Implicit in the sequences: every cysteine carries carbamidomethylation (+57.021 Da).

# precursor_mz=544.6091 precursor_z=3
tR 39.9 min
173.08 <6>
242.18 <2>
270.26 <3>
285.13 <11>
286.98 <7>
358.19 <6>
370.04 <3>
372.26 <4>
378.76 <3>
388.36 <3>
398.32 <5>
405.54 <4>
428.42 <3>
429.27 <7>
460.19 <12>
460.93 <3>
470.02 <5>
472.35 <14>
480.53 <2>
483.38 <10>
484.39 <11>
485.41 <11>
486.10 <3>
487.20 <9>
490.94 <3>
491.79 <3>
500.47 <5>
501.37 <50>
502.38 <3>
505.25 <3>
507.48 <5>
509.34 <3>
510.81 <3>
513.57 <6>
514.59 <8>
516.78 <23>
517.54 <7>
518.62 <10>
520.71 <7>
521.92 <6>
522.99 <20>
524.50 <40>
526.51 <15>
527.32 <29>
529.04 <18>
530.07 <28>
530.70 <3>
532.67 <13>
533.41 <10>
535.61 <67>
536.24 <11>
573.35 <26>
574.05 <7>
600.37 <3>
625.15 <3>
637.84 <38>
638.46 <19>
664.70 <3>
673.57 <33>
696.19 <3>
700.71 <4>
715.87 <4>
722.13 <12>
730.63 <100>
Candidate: (carb)-ENAEIIYGHTARSK - good
Elemental formula: C69H110N22O24
Calculated mass: 1630.8063 Da
Error: -0.5 ppm
Bonds covered: 8 of 13
Source protein: Putative mannose-6-phosphate isomerase YvyI (yvyI, P39841)
Protein positions: 125-138
Observed mass: 1630.805 Da
Fragment assignments:
mz,ion
173.08,b1
286.98,b2
358.19,b3
372.26,y3-H2O
378.76,y7^2+
460.19,y8^2+
487.20,b4
516.78,y9^2+
535.61,b9^2+
573.35,y10^2+
600.37,b5
637.84,y11^2+
673.57,y12^2+
730.63,y13^2+

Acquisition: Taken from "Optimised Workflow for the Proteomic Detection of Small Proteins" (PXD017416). The sample derives from Bacillus subtilis subsp. subtilis str. 168. Proteolysis was carried out with trypsin. MS2 fragmentation method: CID. The fragment scans are low resolution (about ±0.5 m/z).